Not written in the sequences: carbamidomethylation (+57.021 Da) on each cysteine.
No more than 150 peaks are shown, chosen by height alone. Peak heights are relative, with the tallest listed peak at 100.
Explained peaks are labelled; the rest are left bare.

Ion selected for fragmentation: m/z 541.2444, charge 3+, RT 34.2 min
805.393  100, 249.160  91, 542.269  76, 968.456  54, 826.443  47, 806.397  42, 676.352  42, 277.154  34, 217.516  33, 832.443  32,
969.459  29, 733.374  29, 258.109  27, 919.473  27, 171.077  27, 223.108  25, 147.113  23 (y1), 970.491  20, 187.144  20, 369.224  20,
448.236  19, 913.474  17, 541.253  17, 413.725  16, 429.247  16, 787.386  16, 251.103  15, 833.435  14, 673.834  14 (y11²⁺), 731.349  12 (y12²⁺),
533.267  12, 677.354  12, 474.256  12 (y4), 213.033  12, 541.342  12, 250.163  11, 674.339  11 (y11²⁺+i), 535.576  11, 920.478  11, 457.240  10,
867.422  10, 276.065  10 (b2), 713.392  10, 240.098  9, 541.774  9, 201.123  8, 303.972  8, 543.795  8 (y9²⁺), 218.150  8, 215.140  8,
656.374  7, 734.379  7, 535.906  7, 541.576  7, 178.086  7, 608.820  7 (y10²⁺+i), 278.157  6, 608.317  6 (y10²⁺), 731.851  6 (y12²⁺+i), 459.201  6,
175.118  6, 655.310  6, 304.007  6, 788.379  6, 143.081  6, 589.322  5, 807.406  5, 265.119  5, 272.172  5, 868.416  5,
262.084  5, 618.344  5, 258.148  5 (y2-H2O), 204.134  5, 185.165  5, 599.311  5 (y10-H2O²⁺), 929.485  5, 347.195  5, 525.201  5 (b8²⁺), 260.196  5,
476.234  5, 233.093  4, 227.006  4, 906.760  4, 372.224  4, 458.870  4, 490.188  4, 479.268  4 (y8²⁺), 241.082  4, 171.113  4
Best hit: CDMEEERVVPTEK
Reliability: highly likely
PTMs: only the fixed ones
Intensity explained: 9%
Bond coverage: 8 of 12
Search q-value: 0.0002
From protein: Ras-related protein Rab-3B (RAB3B, P10948)
Species: Bos taurus
Measured neutral mass: 1620.711 Da
Probably co-isolated: IYESIEEAK [z=2] - y2 218.150, b2 277.154, y3 347.195, y4 476.234, y5 589.322, y6 676.352, y7 805.393, y8 968.456

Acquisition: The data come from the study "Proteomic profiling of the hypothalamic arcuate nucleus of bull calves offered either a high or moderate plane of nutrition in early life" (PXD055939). The sample analysed here came from Bos taurus. Tissue homogenised with beads, protein extracted and digested with the PreOmics iST kit; peptides in 3% acetonitrile/0.1% formic acid analysed by label-free nanoLC-MS/MS on an M-Class UPLC coupled to a Q Exactive HF-X; MaxQuant/Andromeda search. The sample: material: hypothalamic arcuate nucleus. Digestion of the proteins employed trypsin. Fragmentation technique: HCD.